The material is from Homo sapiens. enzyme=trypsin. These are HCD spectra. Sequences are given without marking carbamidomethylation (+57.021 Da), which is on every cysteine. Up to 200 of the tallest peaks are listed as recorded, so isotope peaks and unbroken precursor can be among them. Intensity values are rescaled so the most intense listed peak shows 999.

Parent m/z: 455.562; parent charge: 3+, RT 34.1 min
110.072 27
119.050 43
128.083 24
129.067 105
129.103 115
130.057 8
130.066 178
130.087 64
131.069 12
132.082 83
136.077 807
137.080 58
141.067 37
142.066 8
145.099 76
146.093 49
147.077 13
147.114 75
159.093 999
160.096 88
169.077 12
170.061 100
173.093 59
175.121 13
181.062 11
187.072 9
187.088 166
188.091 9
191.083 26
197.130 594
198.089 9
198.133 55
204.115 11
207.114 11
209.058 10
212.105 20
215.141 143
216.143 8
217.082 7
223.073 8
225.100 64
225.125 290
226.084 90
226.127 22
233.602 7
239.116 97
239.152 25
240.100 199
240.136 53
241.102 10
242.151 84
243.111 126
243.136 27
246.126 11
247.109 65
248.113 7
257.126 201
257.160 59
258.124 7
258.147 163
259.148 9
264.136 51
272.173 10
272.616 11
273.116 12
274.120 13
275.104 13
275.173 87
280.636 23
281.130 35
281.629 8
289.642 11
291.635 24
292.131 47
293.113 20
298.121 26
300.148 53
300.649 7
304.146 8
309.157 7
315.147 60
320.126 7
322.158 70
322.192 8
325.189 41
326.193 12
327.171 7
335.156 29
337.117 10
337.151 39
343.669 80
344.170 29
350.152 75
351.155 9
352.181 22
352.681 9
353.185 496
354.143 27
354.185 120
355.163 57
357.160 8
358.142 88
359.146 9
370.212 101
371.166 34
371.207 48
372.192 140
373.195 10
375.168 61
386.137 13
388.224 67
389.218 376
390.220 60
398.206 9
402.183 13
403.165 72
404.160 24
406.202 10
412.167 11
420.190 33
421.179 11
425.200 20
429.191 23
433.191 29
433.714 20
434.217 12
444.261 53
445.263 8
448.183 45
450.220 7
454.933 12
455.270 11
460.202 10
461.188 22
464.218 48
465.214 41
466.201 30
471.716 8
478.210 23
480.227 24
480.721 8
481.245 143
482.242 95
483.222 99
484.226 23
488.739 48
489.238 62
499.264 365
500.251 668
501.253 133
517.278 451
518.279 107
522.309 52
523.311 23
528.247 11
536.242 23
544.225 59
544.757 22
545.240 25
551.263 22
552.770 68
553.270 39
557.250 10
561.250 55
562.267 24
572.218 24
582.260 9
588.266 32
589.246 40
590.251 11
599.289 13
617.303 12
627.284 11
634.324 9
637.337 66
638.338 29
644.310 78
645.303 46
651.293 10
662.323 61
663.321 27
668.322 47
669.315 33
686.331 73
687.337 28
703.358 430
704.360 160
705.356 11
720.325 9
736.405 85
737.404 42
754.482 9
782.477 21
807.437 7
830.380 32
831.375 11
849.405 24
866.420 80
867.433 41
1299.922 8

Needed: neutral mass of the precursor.
The expression (m/z − 1.00728) × 3 evaluates to 1363.664 Da.

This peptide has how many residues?
A total of 10 residues.

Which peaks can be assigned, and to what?
129.103 y1-H2O
130.087 y1-NH3
136.077 immonium Y
137.080 immonium Y iso1
147.114 y1
159.093 immonium W
160.096 immonium W iso1
215.141 a2
216.143 a2 iso1
225.125 b2-H2O
226.127 b2-H2O iso1
242.151 internal-LQ
243.111 internal-QN
243.136 b2
257.126 internal-QQ
257.160 y2-H2O
258.147 y2-NH3
259.148 y2-NH3 iso1
264.136 internal-QY-CO
275.173 y2
292.131 internal-QY
315.147 internal-WQ
322.158 internal-YW-CO
343.669 y5-NH3++
344.170 y5-NH3++ iso1
350.152 internal-YW
351.155 internal-YW iso1
352.181 y5++
352.681 y5++ iso1
353.185 b3-H2O
370.212 internal-LQQ
371.207 y3-H2O
372.192 y3-NH3
373.195 y3-NH3 iso1
389.218 y3
390.220 y3 iso1
420.190 internal-QQY
425.200 y6-NH3++
429.191 internal-WQN
433.714 y6++
434.217 y6++ iso1
478.210 internal-QYW
481.245 b4-H2O
499.264 y4-H2O
500.251 y4-NH3
501.253 y4-NH3 iso1
517.278 y4
518.279 y4 iso1
557.250 internal-WQNQ
634.324 a5
644.310 b5-H2O
662.323 b5
663.321 b5 iso1
686.331 y5-NH3
687.337 y5-NH3 iso1
703.358 y5
704.360 y5 iso1
866.420 y6

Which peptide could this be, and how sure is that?
ELQQYWQNQK - almost certain

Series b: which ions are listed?
b2 and b5.

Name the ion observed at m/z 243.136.
mz=243.136; ion=b2; description=the first 2 residues (EL), charge 1+

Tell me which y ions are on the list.
y1, y2, y3, y4, y5 and y6.

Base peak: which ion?
m/z: 159.093 | Ion: immonium W | Description: the immonium ion of tryptophan